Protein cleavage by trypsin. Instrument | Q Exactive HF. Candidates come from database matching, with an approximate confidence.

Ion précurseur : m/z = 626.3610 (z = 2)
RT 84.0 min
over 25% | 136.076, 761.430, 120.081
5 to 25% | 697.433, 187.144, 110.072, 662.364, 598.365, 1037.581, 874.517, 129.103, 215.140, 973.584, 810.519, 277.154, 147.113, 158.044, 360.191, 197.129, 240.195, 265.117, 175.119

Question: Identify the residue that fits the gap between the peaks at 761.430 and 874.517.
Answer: The match is leucine or isoleucine (L/I): gap 113.087, residue mass 113.084.

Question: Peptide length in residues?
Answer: It has 10 residues.

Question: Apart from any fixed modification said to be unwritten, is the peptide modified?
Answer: Yes, as follows: oxidation on M9.

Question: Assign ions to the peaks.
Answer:
ion	m/z
y1 +R	175.119
y5	662.364
y6 +V	761.430
y7 +L	874.517
y8 +Y	1037.581
b2 +LT	215.140
y5-CH4SO	598.365
y6-CH4SO	697.433
y7-CH4SO	810.519
y8-CH4SO	973.584
b2-H2O	197.129
b3-H2O	360.191
a2	187.144
internal TY	265.117
internal YL	277.154
Y immonium	136.076

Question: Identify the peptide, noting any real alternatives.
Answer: LTYLVNLLM[Oxidation]R (very strong, 99%)

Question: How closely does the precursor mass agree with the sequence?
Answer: Referenced to the computed m/z of 626.3601, the error is +1.4 ppm.

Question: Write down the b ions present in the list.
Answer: b2.

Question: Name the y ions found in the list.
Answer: y1, y5, y6, y7 and y8.

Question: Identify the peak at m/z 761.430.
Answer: Identity of m/z 761.430: y6 - the last 6 residues (VNLLMR), charge 1+.